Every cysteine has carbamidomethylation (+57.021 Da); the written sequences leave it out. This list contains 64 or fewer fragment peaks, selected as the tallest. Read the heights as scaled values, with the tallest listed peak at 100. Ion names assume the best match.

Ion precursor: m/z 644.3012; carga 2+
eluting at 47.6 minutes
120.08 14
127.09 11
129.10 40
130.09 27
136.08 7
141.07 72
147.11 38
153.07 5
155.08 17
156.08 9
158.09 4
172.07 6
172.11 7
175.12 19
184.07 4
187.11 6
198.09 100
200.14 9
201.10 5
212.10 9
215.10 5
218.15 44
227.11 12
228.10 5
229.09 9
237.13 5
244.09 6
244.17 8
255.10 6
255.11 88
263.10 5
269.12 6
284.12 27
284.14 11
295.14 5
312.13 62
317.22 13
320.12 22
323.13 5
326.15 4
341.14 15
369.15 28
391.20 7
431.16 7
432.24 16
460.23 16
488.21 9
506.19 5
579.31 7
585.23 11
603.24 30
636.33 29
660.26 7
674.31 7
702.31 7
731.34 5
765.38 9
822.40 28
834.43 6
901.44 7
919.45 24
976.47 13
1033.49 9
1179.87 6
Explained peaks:
y1+ +K: 147.11
y2+ +A: 218.15
y3+ +V: 317.22
y4+ +D: 432.24
y5+ +F: 579.31
y6+ +G: 636.33
y7+ +E: 765.38
y8+ +G: 822.40
y9+ +P: 919.45
y9++: 460.23
y10+ +G: 976.47
y11+ +G: 1033.49
b2+ +[+26.0157]-GG: 141.07
b3+ +G: 198.09
b4+ +G: 255.11
b5+ +G: 312.13
b6+ +G: 369.15
y1-H2O+: 129.10
y1-NH3+: 130.09
y2-H2O+: 200.14
y9-H2O+: 901.44
a4+: 227.11
a5+: 284.14
internal GP-CO: 127.09
internal GP: 155.08
internal GGG: 172.07
internal DV-CO: 187.11
internal GGP: 212.10
internal DV: 215.10
internal GGGG: 229.09
internal GEG: 244.09
internal FD: 263.10
internal GGGP: 269.12
internal PGE: 284.12
internal GFD: 320.12
internal GPGE: 341.14
internal PGEGF: 488.21
internal PGEGFD: 603.24
immonium F: 120.08
Call: [+26.0157]-GGGGGGPGEGFDVAK
Estimated confidence: fairly confident, 90%
Lower-ranked matches: none
Theoretical neutral mass: 1286.5891 Da
Error: -1.0 ppm
Bond coverage: 13 of 14
Taxon: Homo sapiens
Neutral mass: 1286.588 Da
Stretches of unproven order: G1-G2

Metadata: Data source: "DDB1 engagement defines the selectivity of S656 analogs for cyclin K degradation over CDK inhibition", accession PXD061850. Origin (species): Homo sapiens. The study characterises S656, a molecular glue degrader that drives CRL4-dependent degradation of cyclin K, found in a phenotypic screen of primary acute myeloid leukemia specimens. Whole-proteome mass spectrometry compared OCI-AML5 cells treated for 5 hours with 8 µM S656 or DMSO vehicle in biological triplicate. Protease used: trypsin. For these measurements the instrument was Q Exactive HF and fragmentation was done by HCD.